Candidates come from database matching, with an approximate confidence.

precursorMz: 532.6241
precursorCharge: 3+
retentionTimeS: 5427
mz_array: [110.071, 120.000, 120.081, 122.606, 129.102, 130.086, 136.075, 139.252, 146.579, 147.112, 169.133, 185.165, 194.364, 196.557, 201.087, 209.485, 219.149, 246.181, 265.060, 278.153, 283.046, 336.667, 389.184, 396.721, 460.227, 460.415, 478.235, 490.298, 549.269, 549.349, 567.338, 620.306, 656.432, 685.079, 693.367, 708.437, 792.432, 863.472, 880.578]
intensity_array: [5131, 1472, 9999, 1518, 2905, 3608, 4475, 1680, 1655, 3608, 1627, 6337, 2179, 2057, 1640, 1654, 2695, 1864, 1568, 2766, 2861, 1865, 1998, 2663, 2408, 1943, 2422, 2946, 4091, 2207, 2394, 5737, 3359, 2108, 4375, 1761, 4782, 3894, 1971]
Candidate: VPRPVQDALAAAEMK, probability 99%
Mods: none
Calculated monoisotopic mass: 1594.8501 Da
Precursor mass error: +0.2 ppm
Intensity explained: 42%
Backbone bonds with an ion: 9 of 14
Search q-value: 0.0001
Protein: Hypoxia up-regulated protein 1 (HYOU1, A0A671VD86)
Protein positions: 350-364
Precursor neutral mass: 1594.850 Da
Stretches of unproven order: V1-V5, A12-E13
Peaks accounted for:
147.11	y1
278.15	y2
478.24	y4
549.27	y5
620.31	y6
460.23	y9++
549.35	b5
792.43	b7
396.72	b7++
863.47	b8
129.10	y1-H2O
130.09	y1-NH3
389.18	y3-H2O
169.13	a2
693.37	int. PRPVQD

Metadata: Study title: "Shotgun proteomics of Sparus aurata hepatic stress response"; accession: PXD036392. The sample under study is from Sparus aurata. Conditions of this sample: material: liver; trial: net handling; time: 45 days. The proteins were cleaved with trypsin. Tandem mass spectra were obtained on Q Exactive.